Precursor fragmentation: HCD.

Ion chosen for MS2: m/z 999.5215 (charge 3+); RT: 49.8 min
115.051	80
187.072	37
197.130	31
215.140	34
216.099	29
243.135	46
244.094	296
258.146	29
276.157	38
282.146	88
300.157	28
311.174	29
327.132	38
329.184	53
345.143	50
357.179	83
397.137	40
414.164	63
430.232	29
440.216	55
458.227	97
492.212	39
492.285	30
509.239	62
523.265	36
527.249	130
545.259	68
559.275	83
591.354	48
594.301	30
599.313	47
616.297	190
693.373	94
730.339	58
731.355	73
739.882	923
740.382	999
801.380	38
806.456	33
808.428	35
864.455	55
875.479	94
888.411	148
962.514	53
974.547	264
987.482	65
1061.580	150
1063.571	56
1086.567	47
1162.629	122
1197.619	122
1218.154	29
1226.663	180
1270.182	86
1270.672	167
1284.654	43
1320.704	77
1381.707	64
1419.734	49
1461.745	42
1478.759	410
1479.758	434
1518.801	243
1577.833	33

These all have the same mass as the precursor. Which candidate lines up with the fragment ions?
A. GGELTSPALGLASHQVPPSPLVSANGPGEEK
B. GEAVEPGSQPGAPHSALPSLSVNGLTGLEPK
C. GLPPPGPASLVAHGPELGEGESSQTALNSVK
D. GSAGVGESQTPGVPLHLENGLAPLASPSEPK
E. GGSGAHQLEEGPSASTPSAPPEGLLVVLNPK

GGELTSPALGLASHQVPPSPLVSANGPGEEK, labeled A. Matched b and y ions: 24 for A, 3 for B, 0 for C, 2 for D and 1 for E.

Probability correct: 0.99
Labelled peaks: 276.157 y2; 559.275 y5; 616.297 y6; 730.339 y7; 801.380 y8; 888.411 y9; 987.482 y10; 1197.619 y12; 599.313 y12++; 1284.654 y13; 1381.707 y14; 1478.759 y15; 739.882 y15++; 1577.833 y16; 1226.663 y25++; 1320.704 y27++; 115.051 b2; 244.094 b3; 357.179 b4; 458.227 b5; 545.259 b6; 1419.734 b15; 1518.801 b16; 808.428 b17++; 258.146 y2-H2O; 440.216 b5-H2O; 527.249 b6-H2O; 216.099 a3; 329.184 a4; 430.232 a5; 187.072 GE internal; 197.130 VP internal; 215.140 LT internal; 243.135 EL internal; 282.146 PPS internal; 300.157 GEL internal; 492.285 PPSPL internal; 591.354 PPSPLV internal; 740.382 y15++ isotope; 1479.758 y15 isotope